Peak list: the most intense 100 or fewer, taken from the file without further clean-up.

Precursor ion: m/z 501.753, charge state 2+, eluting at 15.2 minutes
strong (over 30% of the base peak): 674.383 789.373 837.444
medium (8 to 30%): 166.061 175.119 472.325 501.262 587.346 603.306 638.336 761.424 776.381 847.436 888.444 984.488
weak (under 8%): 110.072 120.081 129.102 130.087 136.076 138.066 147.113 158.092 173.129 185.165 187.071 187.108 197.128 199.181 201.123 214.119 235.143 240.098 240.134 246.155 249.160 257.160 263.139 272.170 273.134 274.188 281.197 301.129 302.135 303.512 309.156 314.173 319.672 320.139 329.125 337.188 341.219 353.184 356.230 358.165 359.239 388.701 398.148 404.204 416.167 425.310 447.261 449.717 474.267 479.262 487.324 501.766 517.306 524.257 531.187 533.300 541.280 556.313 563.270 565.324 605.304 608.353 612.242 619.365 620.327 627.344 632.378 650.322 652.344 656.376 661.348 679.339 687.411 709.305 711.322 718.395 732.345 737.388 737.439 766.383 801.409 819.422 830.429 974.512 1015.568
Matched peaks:
y1 +R	175.119
y2 +V	274.188
y4 +VV	472.325
y5 +D	587.346
y6 +S	674.383
y7 +Y	837.444
b1 +(+27.99)-H	166.061
b2 +Y	329.125
b4 +SD	531.187
y1-NH3	158.092
y2-NH3	257.160
y3-NH3	356.230
y6-H2O	656.376
b3-H2O	398.148
b5-H2O	612.242
a1	138.066
a2	301.129
internal SDV	302.135
internal DVV	314.173
imm. H	110.072
imm. Y	136.076
Hits:
#1 (+27.99)-HYSDVVVR, fairly high
Modifications: formylation on the N-terminus; Chemical formula: C44H67N13O14; Share of listed intensity explained: 30%; Bonds covered: 6 of 7; Source protein: Citrate synthase (CHLRE_03g149100v5, A0A2K3DVJ7); Location: 461-468; Species: Chlamydomonas reinhardtii; Precursor neutral mass: 1001.491 Da; Order not shown by the fragments: none

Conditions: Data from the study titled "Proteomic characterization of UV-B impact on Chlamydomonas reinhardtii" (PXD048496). Taxon: Chlamydomonas reinhardtii. The study examines how UV-B exposure changes the proteome of the green alga Chlamydomonas reinhardtii, with attention to photoprotection and light-harvesting complex proteins. Cells were exposed to UV-B or kept under a UV-B-blocking filter, both under dim white light, for 16 h, in three biological replicates each. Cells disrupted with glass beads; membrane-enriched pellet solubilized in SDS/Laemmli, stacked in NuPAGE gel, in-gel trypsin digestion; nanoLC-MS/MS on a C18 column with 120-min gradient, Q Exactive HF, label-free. Sample conditions: material: cells, membrane-enriched pellet; treatment: control (UV-B blocked); time: 16 h; medium: High Salt Medium. Peptides were generated by digestion with trypsin. The mass spectrometer was Q Exactive HF.